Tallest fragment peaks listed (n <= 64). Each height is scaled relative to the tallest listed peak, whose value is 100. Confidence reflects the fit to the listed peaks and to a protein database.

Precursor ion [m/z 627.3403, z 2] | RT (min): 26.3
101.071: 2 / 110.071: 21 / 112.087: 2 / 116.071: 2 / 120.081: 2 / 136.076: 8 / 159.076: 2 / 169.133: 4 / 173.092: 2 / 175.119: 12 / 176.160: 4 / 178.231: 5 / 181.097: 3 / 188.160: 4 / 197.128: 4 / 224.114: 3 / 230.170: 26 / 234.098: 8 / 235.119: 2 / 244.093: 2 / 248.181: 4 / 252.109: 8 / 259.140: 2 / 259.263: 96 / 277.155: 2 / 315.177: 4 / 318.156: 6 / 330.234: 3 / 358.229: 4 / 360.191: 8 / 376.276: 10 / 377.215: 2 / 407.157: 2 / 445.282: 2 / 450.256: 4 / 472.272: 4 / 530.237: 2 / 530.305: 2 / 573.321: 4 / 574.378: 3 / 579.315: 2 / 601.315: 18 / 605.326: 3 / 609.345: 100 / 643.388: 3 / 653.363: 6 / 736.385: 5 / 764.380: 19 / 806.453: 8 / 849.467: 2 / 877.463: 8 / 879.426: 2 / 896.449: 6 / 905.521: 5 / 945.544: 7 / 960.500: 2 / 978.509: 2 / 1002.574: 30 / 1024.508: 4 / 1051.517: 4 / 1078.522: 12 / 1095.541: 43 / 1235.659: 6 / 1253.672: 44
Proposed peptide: [+229.1629]-QNEYLTTR, probability 0.99
Calculated monoisotopic mass: 1252.6615 Da
Intensity explained: 30%
Bonds covered: 7 of 7
Protein match: Rqc2 homolog RqcH (rqcH, O34693)
Protein positions: 469-476
Measured neutral mass: 1252.666 Da
Peak assignments: Q immonium at 101.071 | R-NH3 immonium at 112.087 | Y immonium at 136.076 | y1 at 175.119 | tag ion at 230.170 | y2-NH3 at 259.140 | a1 at 330.234 | b1 at 358.229 | y3-NH3 at 360.191 | y3 at 377.215 | b2 at 472.272 | a3 at 573.321 | b3 at 601.315 | y5 at 653.363 | a4 at 736.385 | b4 at 764.380 | a5 at 849.467 | b5 at 877.463 | y7-NH3 at 879.426 | y7 at 896.449 | b6-H2O at 960.500 | b6 at 978.509 | p at 1253.672

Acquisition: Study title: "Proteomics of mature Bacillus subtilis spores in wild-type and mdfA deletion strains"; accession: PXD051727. Sampled organism(s): Bacillus subtilis PY79. The sample: strain: PY79; material: mature spores; extract: high pH reversed-phase peptide fraction; fraction: 2. Protease for the digest: trypsin. Instrument = Orbitrap Fusion.